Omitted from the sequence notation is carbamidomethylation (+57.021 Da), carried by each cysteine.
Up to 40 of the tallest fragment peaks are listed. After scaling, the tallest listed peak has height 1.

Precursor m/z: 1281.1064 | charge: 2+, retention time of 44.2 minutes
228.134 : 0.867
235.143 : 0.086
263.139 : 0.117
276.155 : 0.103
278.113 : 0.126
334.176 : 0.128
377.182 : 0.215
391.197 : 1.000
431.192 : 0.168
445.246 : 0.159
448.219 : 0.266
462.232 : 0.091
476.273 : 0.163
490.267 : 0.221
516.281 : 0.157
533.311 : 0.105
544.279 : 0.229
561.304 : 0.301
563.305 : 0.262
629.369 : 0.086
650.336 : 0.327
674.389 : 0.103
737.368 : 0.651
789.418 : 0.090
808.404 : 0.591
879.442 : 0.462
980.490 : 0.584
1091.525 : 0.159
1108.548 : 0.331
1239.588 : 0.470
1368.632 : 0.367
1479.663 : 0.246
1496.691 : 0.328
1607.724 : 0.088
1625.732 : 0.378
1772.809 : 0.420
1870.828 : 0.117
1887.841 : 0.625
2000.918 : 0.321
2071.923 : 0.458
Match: LNYVALDFEQEMQTAASSSSLEK (99%)
Molecular formula: C110H173N27O41S | Bonds covered: 19 of 22 | Residues whose order the peaks leave open: L1-N2, S20-L21, E22-K23
Explained peaks:
228.134 : 0.867 b2
235.143 : 0.086 internal YV-28
263.139 : 0.117 internal YV
276.155 : 0.103 y2
278.113 : 0.126 internal NY
334.176 : 0.128 internal YVA
377.182 : 0.215 internal NYV
391.197 : 1.000 b3
431.192 : 0.168 ?
445.246 : 0.159 ?
448.219 : 0.266 internal NYVA
462.232 : 0.091 ?
476.273 : 0.163 y4
490.267 : 0.221 b4
516.281 : 0.157 ?
533.311 : 0.105 a5
544.279 : 0.229 b5-17
561.304 : 0.301 b5
563.305 : 0.262 y5
629.369 : 0.086 ?
650.336 : 0.327 y6
674.389 : 0.103 b6
737.368 : 0.651 y7
789.418 : 0.090 b7
808.404 : 0.591 y8
879.442 : 0.462 y9
980.490 : 0.584 y10
1091.525 : 0.159 y11-17
1108.548 : 0.331 y11
1239.588 : 0.470 y12
1368.632 : 0.367 y13
1479.663 : 0.246 y14-17
1496.691 : 0.328 y14
1607.724 : 0.088 y15-18
1625.732 : 0.378 y15
1772.809 : 0.420 y16
1870.828 : 0.117 ?
1887.841 : 0.625 y17
2000.918 : 0.321 y18
2071.923 : 0.458 ?

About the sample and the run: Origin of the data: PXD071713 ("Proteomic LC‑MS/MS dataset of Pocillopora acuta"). Species of origin: Pocillopora acuta. Sample details: material: whole larvae (pool of 10); time: planula larva. Digestion of the proteins employed trypsin. Run on Q Exactive HF, fragmented with HCD.